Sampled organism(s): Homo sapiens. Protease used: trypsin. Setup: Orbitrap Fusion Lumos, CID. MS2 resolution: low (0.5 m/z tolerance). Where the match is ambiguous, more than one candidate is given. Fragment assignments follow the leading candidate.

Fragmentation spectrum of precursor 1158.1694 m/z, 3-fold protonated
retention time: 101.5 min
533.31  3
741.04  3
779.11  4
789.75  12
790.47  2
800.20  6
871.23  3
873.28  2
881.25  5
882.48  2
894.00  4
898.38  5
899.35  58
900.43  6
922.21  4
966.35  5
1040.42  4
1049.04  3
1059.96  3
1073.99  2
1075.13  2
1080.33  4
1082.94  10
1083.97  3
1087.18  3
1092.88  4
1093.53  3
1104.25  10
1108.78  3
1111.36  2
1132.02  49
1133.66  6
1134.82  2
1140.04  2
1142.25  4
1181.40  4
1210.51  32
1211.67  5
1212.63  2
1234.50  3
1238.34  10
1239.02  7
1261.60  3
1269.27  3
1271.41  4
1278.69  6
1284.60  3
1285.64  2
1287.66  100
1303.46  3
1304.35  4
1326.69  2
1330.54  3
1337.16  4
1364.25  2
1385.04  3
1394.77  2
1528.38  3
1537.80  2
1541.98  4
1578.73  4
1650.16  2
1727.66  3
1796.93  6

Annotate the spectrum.
1287.66 is y22 2+, 899.35 is b6, 1132.02 is y19 2+, 1210.51 is b9, 789.75 is y13 2+, 1238.34 is y22-H3PO4 2+, 1104.25 is y9, 1082.94 is y19-H3PO4 2+, 900.43 is b6 iso1, 800.20 is b5, 966.35 is y16 2+, 1211.67 is b9 iso1, 1271.41 is y10, 1181.40 is y20 2+, 1578.73 is y13, 1337.16 is y23 2+, 779.11 is y6, 1093.53 is b8-H2O, 533.31 is y4, 1394.77 is b11, 1111.36 is b8, 1364.25 is b23-H3PO4 2+, 873.28 is y14 2+

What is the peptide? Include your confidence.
{"[+229.1629]-DEPQTVPDVPSFGES[+79.9663]PPLS[+79.9663]PIDMDTQER": "high, 99%"}